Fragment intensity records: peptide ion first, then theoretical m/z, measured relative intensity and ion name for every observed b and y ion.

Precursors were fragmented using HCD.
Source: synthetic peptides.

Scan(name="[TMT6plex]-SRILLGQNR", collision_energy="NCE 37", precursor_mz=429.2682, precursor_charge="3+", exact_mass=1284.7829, msms=[
    (175.119, 95, "y_1"),
    (237.155, 40, "b_2(2+)"),
    (289.162, 9, "y_2"),
    (293.697, 6, "b_3(2+)"),
    (317.202, 11, "b_1"),
    (350.239, 13, "b_4(2+)"),
    (406.781, 12, "b_5(2+)"),
    (417.220, 6, "y_3"),
    (435.292, 23, "b_6(2+)"),
    (474.242, 100, "y_4"),
    (499.321, 29, "b_7(2+)"),
    (556.343, 29, "b_8(2+)"),
    (587.326, 74, "y_5"),
    (700.410, 38, "y_6"),
    (813.494, 29, "y_7"),
    (869.577, 6, "b_6")
])

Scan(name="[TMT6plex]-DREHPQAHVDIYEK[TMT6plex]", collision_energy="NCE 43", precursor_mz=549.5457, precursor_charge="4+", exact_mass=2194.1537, msms=[
    (251.153, 3, "b_2(2+)"),
    (315.674, 5, "b_3(2+)"),
    (331.509, 4, "b_6(3+)"),
    (345.197, 5, "b_1"),
    (355.188, 1, "b_7(3+)"),
    (376.276, 52, "y_1"),
    (384.204, 19, "b_4(2+)"),
    (400.874, 9, "b_8(3+)"),
    (432.730, 13, "b_5(2+)"),
    (472.239, 32, "b_10(3+)"),
    (496.759, 100, "b_6(2+)"),
    (501.298, 3, "b_2"),
    (505.318, 48, "y_2"),
    (532.278, 68, "b_7(2+)"),
    (600.807, 28, "b_8(2+)"),
    (630.341, 4, "b_3"),
    (668.382, 32, "y_3"),
    (707.855, 14, "b_10(2+)"),
    (767.400, 9, "b_4"),
    (781.466, 6, "y_4"),
    (896.493, 5, "y_5"),
    (992.511, 2, "b_6"),
    (1063.548, 4, "b_7")
])

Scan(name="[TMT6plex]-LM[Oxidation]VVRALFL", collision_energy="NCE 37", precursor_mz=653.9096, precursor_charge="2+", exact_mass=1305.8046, msms=[
    (132.102, 11, "y_1"),
    (279.170, 92, "y_2"),
    (343.254, 100, "b_1"),
    (422.767, 25, "b_5(2+)"),
    (458.286, 10, "b_6(2+)"),
    (490.290, 17, "b_2"),
    (514.828, 21, "b_7(2+)"),
    (588.362, 27, "b_8(2+)"),
    (589.358, 35, "b_3"),
    (619.393, 16, "y_5"),
    (688.427, 33, "b_4"),
    (718.461, 25, "y_6"),
    (817.529, 33, "y_7"),
    (844.528, 11, "b_5"),
    (1028.649, 5, "b_7")
])